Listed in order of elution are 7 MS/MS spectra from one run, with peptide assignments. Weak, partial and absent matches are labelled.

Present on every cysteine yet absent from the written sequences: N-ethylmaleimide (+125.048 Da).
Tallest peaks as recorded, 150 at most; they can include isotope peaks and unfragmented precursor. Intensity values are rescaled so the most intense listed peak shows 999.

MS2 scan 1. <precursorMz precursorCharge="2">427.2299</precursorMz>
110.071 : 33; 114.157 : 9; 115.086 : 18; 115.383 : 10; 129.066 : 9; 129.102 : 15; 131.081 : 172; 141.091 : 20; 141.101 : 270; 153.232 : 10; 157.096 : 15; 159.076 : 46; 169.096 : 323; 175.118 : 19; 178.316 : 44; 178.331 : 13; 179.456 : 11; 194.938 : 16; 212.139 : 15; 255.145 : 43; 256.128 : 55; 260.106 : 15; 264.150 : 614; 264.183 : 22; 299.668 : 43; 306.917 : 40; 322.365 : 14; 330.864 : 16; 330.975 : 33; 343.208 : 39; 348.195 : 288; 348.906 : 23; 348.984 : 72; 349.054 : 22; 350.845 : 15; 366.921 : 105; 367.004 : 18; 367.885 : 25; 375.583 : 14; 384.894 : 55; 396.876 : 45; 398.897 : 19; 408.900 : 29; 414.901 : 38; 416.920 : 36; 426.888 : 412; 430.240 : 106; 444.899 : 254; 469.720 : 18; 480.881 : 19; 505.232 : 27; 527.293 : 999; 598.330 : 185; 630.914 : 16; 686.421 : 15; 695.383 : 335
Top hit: ASPASAPPR
Assignment confidence: weak
Identified fragments:
175.118 → y1
527.293 → y5
264.150 → y5²⁺
598.330 → y6
299.668 → y6²⁺
695.383 → y7
348.195 → y7²⁺
159.076 → b2
256.128 → b3
255.145 → y2-NH3
131.081 → a2
141.101 → internal-PA-CO
169.096 → internal-PA

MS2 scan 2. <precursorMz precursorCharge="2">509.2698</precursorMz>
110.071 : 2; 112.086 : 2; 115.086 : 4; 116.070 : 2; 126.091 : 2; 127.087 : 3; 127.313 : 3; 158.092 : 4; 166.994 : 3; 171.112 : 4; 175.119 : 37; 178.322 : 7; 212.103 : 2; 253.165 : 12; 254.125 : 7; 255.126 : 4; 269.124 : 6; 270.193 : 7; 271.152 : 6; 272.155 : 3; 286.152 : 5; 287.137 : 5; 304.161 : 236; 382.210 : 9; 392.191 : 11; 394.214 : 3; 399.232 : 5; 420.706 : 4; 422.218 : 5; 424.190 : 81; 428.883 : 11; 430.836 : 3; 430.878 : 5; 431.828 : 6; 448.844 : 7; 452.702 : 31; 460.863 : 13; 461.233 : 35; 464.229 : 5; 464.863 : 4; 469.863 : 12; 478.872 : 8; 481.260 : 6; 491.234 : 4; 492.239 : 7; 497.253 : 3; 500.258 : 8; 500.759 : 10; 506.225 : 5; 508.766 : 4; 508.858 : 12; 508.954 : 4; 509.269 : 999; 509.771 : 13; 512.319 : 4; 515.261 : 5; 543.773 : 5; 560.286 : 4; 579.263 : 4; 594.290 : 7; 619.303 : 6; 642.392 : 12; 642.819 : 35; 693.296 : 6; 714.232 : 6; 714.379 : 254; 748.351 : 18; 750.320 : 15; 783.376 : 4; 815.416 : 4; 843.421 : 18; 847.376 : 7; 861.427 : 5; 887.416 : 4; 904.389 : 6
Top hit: LREISDER
Assignment confidence: moderate
Identified fragments:
175.119 → y1
304.161 → y2
506.225 → y4
619.303 → y5
748.351 → y6
270.193 → b2
399.232 → b3
512.319 → b4
714.379 → b6
843.421 → b7
422.218 → b7²⁺
158.092 → y1-NH3
286.152 → y2-H2O
287.137 → y2-NH3
887.416 → y7-NH3
253.165 → b2-NH3
382.210 → b3-NH3
500.258 → prec-H2O²⁺
500.759 → prec-NH3²⁺
509.269 → prec²⁺
112.086 → imm. R-NH3
509.771 → prec²⁺ M+1

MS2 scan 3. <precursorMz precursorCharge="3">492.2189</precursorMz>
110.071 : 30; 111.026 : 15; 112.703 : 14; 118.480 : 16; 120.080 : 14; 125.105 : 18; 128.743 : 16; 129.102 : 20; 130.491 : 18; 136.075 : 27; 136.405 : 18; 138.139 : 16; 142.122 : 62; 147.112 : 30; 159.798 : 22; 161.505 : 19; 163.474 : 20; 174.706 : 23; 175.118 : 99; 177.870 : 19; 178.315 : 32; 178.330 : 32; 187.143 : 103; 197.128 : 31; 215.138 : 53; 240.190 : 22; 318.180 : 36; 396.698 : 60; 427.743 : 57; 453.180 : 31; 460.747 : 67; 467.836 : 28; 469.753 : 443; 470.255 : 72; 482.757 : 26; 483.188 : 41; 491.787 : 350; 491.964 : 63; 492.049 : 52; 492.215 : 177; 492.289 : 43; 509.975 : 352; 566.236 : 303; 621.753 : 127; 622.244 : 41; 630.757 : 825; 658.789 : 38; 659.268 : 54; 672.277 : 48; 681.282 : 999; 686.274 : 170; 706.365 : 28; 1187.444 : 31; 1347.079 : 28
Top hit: not identified

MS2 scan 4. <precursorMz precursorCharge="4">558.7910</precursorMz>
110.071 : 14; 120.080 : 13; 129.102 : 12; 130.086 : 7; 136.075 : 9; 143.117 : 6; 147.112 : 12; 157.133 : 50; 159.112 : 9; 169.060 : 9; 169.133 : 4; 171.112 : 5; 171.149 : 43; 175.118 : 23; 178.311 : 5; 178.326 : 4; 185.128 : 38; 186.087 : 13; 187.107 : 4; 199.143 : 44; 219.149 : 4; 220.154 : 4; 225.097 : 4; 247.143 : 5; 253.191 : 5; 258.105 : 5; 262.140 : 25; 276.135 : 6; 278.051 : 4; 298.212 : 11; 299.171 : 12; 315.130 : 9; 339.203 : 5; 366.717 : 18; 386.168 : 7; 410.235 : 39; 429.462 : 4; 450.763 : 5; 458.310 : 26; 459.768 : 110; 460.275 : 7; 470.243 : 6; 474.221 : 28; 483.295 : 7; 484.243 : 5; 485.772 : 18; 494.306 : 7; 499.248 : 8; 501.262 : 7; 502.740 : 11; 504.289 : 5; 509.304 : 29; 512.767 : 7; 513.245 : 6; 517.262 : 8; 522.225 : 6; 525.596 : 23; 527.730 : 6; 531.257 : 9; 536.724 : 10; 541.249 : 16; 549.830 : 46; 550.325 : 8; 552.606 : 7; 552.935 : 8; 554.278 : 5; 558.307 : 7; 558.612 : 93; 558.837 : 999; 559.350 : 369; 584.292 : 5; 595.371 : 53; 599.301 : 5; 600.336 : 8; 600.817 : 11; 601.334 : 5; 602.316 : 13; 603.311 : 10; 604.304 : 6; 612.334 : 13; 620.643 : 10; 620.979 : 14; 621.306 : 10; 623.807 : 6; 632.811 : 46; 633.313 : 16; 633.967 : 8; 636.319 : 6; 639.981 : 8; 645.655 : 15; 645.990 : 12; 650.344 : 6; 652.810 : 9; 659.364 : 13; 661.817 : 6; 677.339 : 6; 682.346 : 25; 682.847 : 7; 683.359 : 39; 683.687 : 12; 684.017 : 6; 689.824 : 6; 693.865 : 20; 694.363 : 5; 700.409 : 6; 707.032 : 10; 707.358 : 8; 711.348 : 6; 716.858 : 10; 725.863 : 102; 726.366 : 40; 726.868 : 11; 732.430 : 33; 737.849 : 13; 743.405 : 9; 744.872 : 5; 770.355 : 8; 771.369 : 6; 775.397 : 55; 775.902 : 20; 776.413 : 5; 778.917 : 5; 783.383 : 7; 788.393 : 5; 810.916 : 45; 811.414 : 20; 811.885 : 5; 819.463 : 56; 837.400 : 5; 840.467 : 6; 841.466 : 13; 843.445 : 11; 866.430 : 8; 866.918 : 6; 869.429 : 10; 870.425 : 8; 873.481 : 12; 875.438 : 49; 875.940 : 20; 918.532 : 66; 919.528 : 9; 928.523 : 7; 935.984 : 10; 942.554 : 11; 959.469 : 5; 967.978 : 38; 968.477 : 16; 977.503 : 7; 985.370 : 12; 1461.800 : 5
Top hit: unknown

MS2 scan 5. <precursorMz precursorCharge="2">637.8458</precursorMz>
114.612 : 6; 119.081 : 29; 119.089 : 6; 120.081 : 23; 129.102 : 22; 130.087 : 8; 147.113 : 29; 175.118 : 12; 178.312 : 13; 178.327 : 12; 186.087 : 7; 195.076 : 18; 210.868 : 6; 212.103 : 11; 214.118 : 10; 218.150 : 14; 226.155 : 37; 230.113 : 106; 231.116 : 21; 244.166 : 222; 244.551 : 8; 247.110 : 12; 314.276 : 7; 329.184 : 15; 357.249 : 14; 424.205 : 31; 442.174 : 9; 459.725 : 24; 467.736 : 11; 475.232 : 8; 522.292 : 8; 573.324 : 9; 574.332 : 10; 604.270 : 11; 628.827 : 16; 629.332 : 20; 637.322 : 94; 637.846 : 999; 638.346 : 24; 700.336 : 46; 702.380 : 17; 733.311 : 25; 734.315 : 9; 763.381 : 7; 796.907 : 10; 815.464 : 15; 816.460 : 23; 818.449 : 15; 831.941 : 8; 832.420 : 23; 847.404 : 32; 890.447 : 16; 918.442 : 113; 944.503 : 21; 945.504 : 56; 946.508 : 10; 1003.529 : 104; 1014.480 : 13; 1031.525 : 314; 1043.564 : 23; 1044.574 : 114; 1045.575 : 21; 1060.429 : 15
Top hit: RGNESGVFALPK
Assignment confidence: strong
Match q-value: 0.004
Identified fragments:
147.113 → y1
244.166 → y2
357.249 → y3
700.336 → b7
847.404 → b8
424.205 → b8²⁺
918.442 → b9
459.725 → b9²⁺
1031.525 → b10
129.102 → y1-H2O
130.087 → y1-NH3
226.155 → y2-H2O
890.447 → a9
1003.529 → a10
629.332 → prec-NH3²⁺
637.846 → prec²⁺
120.081 → imm. F
638.346 → prec²⁺ M+1
Probable co-eluting peptide: TQVELENQIAK [z=2] - y2 218.150, b2 230.113, b3 329.184, y6 702.380, y7 815.464, y8 944.503, y9 1043.564

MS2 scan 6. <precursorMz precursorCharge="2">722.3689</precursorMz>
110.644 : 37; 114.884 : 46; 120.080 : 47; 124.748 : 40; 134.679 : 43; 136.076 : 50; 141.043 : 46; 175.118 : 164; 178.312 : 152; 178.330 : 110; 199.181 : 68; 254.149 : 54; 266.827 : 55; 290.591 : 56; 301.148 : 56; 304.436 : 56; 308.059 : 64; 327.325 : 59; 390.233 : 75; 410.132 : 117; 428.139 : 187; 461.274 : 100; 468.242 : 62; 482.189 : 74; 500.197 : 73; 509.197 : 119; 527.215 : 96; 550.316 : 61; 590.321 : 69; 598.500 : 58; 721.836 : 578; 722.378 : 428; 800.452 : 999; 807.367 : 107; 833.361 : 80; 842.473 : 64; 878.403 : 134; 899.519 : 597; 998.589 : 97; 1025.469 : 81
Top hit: EDNSVVPLEAGVSK
Assignment confidence: strong
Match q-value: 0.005
Identified fragments:
390.233 → y4
461.274 → y5
590.321 → y6
800.452 → y8
899.519 → y9
998.589 → y10
428.139 → b4-H2O
527.215 → b5-H2O

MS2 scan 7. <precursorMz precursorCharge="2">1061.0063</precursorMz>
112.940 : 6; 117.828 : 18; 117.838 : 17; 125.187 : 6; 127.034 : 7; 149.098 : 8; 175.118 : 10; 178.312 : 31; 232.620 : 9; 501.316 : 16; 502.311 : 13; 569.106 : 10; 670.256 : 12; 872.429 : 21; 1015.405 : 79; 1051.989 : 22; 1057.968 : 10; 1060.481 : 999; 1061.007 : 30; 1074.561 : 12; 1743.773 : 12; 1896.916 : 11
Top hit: unknown

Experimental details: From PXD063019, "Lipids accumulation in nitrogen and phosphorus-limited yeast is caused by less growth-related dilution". The study's record names Yarrowia lipolytica and Rhodotorula toruloides. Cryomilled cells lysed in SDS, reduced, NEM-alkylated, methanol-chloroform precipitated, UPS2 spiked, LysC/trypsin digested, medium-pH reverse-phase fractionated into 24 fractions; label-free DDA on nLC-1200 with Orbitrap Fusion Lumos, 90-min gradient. The sample: strain: IFO0880; material: cells; method: label-free data-dependent acquisition, Orbitrap Fusion Lumos. Proteins were digested with trypsin. The fragments were produced by HCD.